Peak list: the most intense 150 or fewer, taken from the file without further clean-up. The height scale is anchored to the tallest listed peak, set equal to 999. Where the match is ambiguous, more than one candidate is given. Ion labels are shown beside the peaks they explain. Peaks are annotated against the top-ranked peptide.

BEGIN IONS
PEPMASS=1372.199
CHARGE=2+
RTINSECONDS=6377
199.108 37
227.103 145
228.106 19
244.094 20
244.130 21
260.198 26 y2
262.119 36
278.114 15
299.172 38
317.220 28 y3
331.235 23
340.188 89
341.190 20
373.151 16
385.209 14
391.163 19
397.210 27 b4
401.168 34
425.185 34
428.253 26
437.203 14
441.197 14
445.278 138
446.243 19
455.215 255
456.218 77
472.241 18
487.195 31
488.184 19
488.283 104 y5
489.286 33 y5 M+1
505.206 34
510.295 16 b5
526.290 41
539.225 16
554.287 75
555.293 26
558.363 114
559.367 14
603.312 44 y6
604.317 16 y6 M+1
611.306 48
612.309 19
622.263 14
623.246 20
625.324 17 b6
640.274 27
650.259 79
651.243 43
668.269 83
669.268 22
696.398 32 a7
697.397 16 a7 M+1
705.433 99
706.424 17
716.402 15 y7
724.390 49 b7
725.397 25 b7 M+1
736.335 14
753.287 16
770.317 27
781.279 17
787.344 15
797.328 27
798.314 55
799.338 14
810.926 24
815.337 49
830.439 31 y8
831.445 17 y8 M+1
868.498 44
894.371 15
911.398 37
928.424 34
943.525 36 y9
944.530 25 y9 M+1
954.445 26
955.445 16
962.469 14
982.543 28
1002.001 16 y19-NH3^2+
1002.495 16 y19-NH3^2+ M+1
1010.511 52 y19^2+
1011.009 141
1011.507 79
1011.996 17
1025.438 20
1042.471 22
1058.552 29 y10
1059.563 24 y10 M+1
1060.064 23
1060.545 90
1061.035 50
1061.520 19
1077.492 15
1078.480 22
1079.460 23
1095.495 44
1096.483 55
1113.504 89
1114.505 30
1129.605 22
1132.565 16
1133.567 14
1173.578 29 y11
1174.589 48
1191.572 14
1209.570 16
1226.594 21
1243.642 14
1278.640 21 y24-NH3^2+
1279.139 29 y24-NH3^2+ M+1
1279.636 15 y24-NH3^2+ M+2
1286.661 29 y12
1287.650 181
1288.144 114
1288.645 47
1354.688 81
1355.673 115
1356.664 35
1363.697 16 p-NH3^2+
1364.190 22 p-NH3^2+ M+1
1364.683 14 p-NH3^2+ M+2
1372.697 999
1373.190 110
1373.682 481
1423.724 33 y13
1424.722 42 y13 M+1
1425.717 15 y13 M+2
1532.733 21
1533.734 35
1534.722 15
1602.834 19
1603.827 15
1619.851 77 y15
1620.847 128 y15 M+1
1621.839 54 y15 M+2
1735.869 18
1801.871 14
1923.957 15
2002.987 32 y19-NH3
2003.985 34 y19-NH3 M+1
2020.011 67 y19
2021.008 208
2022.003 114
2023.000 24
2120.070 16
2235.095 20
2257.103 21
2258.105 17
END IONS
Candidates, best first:
1. GIPELDVPSTDPVHLDDINIDGNGLK (almost certain)
Modified residues: none
Formula: C119H191N31O43
Theoretical neutral mass: 2742.3712 Da
Backbone bonds with an ion: 16 of 25
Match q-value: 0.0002
Protein match: Juvenile hormone binding protein (brP2095, Q402D4)
Species: Bombyx mori
Order not fixed by the main ion series: G1-E4, P8-D11, P12-V13, G22-N23, L25-K26

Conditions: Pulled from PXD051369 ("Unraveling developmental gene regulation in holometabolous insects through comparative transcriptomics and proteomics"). Sample organism: Bombyx mori. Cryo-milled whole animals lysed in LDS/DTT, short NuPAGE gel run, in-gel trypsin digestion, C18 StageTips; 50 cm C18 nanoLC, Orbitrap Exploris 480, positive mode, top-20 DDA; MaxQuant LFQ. Conditions of this sample: material: whole animal; time: pupa, day 3 post-pupation; stage: pupa. The enzyme used for digestion was trypsin. Spectra from Orbitrap Exploris 480, fragmentation method HCD.